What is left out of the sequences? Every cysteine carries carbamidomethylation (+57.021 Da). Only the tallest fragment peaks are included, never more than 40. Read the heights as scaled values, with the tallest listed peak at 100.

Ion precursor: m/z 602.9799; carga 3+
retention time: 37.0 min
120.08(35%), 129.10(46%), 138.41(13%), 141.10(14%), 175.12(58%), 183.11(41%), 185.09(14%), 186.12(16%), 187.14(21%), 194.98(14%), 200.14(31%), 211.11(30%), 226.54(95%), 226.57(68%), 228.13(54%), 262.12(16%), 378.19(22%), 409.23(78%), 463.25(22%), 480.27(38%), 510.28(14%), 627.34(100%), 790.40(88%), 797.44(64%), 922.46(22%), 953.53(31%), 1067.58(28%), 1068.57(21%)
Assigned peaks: 120.08: imm(F); 175.12: y1; 186.12: GK internal; 200.14: a2; 211.11: b2-NH3; 228.13: b2; 409.23: y3; 463.25: y4-NH3; 480.27: y4; 627.34: y5; 790.40: y15^2; 797.44: y7; 953.53: y9; 1067.58: y10
Putative peptide: LNPDDGKNGVGIFAPHR - almost certain
PTMs: none | Elemental formula: C79H123N25O24 | Share of listed intensity explained: 62% | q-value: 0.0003 | Source protein: Uncharacterized protein (FOMPIDRAFT_1118373, S8EBX1) | Residues: 98-114 | Residues the ladder does not order: L1-N2, P3-K7, G9-V10, G11-I12, P15-H16

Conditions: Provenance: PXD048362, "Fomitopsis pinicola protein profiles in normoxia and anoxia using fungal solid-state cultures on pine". Source organism: Fomitopsis pinicola. The proteins had been digested by trypsin. For these measurements the instrument was Orbitrap Exploris 480.